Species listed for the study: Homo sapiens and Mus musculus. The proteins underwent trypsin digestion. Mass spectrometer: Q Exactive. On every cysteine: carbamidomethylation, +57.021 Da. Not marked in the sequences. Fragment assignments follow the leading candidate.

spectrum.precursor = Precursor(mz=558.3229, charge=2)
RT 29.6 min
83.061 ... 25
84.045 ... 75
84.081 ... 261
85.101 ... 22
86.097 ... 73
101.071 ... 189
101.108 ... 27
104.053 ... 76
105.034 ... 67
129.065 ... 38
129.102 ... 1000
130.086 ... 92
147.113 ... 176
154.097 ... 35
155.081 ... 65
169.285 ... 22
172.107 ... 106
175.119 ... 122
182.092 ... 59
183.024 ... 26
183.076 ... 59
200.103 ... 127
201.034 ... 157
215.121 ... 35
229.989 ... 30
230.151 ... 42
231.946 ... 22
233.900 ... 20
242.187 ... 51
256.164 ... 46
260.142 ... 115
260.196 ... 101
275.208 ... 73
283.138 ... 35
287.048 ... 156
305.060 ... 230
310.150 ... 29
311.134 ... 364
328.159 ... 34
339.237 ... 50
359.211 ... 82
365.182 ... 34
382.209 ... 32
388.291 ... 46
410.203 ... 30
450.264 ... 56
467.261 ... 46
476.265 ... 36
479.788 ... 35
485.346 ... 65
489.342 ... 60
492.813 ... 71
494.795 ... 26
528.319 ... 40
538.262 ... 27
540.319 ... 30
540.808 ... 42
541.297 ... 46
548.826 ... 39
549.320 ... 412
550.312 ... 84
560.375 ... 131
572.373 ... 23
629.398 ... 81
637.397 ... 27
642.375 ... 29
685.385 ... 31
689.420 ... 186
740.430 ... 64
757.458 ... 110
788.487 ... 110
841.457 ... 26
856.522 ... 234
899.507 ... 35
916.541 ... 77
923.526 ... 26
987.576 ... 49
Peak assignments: 84.045 -> E-18 immonium | 84.081 -> K-17 immonium | 86.097 -> L/I immonium | 101.071 -> a1 | 101.108 -> K immonium | 129.102 -> y1-18 | 130.086 -> y1-17 | 147.113 -> y1 | 172.107 -> a2 | 182.092 -> b2-18 | 183.076 -> b2-17 | 200.103 -> b2 | 242.187 -> y2-18 | 260.196 -> y2 | 310.150 -> b3-18 | 311.134 -> b3-17 | 328.159 -> b3 | 388.291 -> y3 | 410.203 -> b4-17 | 450.264 -> y8-17(2+) | 476.265 -> b9-18(2+) | 489.342 -> y4 | 538.262 -> b5-18 | 549.320 -> prec-18(2+) | 560.375 -> y5 | 689.420 -> y6 | 788.487 -> y7 | 899.507 -> y8-17 | 916.541 -> y8 | 987.576 -> y9
Proposed sequence: QAQVEATKLK
P(correct): 0.99
PTMs: none
Molecular formula: C48H86N14O16
Backbone bonds with an ion: 9 of 9
Protein: Presequence protease, mitochondrial (PITRM1, Q5JRX3)
Species: Homo sapiens
Measured neutral mass: 1114.631 Da
Order taken from the database: none